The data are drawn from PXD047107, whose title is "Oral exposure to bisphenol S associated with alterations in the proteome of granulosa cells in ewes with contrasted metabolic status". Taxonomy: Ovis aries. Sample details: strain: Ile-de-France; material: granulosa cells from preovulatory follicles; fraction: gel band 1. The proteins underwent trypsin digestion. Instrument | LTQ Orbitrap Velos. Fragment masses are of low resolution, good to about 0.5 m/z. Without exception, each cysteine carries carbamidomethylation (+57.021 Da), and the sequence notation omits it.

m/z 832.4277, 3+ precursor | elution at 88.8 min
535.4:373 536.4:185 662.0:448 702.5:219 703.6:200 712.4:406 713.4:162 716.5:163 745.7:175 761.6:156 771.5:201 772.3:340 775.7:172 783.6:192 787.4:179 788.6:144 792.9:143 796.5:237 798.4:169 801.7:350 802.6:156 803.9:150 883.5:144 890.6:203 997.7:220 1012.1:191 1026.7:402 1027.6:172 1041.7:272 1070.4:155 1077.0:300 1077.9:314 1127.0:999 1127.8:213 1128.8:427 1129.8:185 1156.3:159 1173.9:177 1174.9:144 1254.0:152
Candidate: IAAFADAAVEPIDFPIAPAYAVPK with a potassium ion in place of a proton (+37.956 Da) (unlocalised)
P(correct): 40%
Fragment ions:
m/z 1127.0: b22++
m/z 662.0: b13++
m/z 1026.7: y10
m/z 1041.7: b20++
m/z 997.7: b10
m/z 1173.9: y11
m/z 745.7: y7
m/z 1027.6: y10 13C
m/z 1156.3: y22++
m/z 1174.9: y11 13C